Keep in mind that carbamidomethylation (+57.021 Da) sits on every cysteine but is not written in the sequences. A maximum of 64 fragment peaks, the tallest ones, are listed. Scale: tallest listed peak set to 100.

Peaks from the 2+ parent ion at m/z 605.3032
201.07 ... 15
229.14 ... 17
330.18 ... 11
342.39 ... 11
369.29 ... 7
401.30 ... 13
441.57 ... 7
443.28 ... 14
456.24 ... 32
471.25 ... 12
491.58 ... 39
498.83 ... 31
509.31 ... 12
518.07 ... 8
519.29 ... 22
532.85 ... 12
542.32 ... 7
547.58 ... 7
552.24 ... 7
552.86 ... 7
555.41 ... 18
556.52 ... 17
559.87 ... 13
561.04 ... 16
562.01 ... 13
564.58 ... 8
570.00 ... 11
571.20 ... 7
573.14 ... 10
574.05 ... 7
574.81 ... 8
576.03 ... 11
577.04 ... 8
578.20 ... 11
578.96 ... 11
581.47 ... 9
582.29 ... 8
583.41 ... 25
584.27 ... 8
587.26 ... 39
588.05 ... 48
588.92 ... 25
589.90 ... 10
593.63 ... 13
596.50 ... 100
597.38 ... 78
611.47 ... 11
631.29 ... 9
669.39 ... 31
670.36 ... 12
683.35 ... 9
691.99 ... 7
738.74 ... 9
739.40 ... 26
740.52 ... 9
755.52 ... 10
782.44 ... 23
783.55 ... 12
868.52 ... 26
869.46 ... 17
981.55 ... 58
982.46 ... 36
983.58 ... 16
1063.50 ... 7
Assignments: {"y4": 509.31, "y6": 739.40, "y7": 868.52, "y8": 981.55, "y8^2+": 491.58, "b2": 229.14, "b3": 342.39, "b4": 471.25, "b9": 1063.50, "b6-H2O": 683.35, "a4": 443.28, "a2 or y2-NH3": 201.07, "precursor-H2O^2+": 596.50, "y6 isotope": 740.52, "y7 isotope": 869.46, "y8 isotope": 982.46}
Best hit: VELEQ[Deamidated]TYQAK
Confidence in the match: 0.65
Alternatives: VELEQTYQ[Deamidated]AK (0.25)
Same sequence; the site is what is uncertain.
Protein: Lamin-B2 (Lmnb2, P21619) | Protein positions: 254-263

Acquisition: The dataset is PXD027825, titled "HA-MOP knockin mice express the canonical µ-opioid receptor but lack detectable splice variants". The sample analysed here came from Mus musculus. Brain lysate HA immunoprecipitation, reduction/alkylation, SDS-PAGE, in-gel trypsin digestion of HA-MOP band; nanoLC (Ultimate 3000) on LTQ Orbitrap Velos with decision-tree CID/ETD, 3-4 technical replicate injections. The sample: material: brain HA immunoprecipitate, HA-MOP gel band; genotype: HA-MOP knock-in (HA-tagged Oprm1); treatment: morphine; dose: 30 mg/kg i.p; time: 30 min; extract: anti-HA immunoprecipitation, in-gel tryptic digest. Peptides were produced with trypsin as the protease. Instrument: LTQ Orbitrap Velos, CID. Fragments were measured at unit resolution, so match them within 0.5 m/z.